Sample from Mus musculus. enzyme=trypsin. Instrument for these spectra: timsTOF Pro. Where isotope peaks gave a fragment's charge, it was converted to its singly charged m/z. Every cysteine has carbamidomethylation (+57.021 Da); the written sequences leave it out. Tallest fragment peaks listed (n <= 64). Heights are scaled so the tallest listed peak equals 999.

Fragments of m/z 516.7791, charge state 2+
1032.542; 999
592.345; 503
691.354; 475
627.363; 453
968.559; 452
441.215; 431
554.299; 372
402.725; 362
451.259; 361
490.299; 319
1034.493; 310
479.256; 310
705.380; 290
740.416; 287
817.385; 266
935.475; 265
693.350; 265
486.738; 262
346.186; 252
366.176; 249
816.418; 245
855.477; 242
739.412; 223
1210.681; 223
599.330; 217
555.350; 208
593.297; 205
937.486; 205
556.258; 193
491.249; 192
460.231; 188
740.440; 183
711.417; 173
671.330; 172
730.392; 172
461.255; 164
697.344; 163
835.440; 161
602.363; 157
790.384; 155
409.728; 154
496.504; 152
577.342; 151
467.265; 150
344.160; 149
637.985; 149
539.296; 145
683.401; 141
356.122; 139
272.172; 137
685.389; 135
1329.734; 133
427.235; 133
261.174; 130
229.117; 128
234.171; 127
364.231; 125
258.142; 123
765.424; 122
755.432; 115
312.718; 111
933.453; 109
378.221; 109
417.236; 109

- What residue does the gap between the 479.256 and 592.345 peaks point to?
  It works out to 113.089, which fits leucine or isoleucine (L/I) (residue mass 113.084).

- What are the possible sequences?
    LDIHIFM[Oxidation]K, probability 99%

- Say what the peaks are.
  592.345 b5; 691.354 y5; 627.363 y5-CH4SO; 441.215 y3; 554.299 y4; 402.725 y6^2; 490.299 y4-CH4SO; 479.256 b4; 346.186 y5^2; 366.176 int. DIH; 739.412 b6; 460.231 y7^2; 740.440 y6-CH4SO; 711.417 a6; 461.255 b4-H2O; 229.117 b2; 364.231 int. IHI

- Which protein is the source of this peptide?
  Cytoskeleton-associated protein 5 (Ckap5, A2AGT5), residues 1734 to 1741.

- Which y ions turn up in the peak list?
  y3, y4, y5, y6 and y7.